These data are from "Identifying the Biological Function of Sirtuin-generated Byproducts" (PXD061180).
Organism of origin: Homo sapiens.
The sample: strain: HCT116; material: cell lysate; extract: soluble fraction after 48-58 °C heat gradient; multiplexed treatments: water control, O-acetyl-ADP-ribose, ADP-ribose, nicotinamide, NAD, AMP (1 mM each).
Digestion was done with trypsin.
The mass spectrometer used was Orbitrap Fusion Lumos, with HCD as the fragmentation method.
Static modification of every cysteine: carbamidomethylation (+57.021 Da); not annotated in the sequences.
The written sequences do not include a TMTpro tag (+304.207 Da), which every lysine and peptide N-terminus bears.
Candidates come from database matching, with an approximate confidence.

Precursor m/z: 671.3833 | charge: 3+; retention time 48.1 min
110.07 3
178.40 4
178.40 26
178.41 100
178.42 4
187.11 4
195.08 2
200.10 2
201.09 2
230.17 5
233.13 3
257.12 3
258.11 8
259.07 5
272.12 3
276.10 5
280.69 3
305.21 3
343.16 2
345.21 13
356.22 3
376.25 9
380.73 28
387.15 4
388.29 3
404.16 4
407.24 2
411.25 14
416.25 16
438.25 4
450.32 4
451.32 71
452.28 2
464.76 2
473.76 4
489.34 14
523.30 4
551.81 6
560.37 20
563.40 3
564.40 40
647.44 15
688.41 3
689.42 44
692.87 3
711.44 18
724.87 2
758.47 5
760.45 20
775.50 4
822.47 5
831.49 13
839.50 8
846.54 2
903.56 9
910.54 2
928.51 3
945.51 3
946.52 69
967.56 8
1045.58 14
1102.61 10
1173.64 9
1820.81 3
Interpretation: ALAEAADVGAQM[+15.9949]IK
Reliability: very strong, 99%
Chemical formula: C75[13C]14H152N18[15N]4O27S
Theoretical neutral mass: 2011.1269 Da
Mass error: +0.6 ppm
Matched intensity: 61%
Cleavages seen: 13 of 13
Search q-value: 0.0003
Protein's organism: Homo sapiens
Residues the ladder does not order: none
Peak annotations: 451.32 y1; 564.40 y2; 711.44 y3; 356.22 y3^2; 839.50 y4; 910.54 y5; 967.56 y6; 376.25 b1; 489.34 b2; 560.37 b3; 689.42 b4; 760.45 b5; 831.49 b6; 946.52 b7; 1045.58 b8; 1102.61 b9; 1173.64 b10; 647.44 y3-CH4SO; 775.50 y4-CH4SO; 822.47 y4-NH3; 846.54 y5-CH4SO; 903.56 y6-CH4SO; 928.51 b7-H2O; 200.10 int(AQ); 201.09 int(AE); 257.12 int(GAQ); 258.11 int(AAD); 272.12 int(AEA); 276.10 int(QM[+15.9949]); 343.16 int(AEAA); 387.15 int(EAAD); 404.16 int(GAQM[+15.9949]); 305.21 whole tag